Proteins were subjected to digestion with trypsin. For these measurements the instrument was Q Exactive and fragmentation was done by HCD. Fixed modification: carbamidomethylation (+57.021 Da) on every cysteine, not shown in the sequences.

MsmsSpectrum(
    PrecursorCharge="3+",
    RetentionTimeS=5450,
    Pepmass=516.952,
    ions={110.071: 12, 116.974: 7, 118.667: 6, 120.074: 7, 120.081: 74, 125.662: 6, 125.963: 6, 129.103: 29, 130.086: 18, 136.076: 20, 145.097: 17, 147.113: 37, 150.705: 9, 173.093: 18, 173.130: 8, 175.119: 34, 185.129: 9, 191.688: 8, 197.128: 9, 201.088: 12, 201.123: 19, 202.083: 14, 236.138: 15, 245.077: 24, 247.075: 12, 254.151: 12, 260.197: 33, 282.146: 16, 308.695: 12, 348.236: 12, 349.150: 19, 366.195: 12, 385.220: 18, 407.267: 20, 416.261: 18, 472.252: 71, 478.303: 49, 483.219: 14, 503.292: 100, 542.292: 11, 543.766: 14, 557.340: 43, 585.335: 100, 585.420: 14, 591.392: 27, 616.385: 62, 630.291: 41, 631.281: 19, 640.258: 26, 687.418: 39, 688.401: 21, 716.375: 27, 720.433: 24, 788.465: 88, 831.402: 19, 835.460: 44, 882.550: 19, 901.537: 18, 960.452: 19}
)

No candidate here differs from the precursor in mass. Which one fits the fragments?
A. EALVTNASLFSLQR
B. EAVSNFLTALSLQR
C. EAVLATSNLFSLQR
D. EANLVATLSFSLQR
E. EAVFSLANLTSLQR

B (EAVSNFLTALSLQR). Matched fragment ions of the b and y series: 4 for A, 9 for B, 5 for C, 4 for D and 4 for E.

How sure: 0.99
Peak annotations: 503.292: y4, 788.465: y7, 120.081: imm(F), 616.385: y5, 630.291: b6-H2O, 687.418: y6, 175.119: y1, 349.150: int SNF, 631.281: b6-NH3, 416.261: y3, 173.093: a2, 901.537: y8, 282.146: b3-H2O, 483.219: b5-H2O, 201.088: b2, 308.695: y5(2+)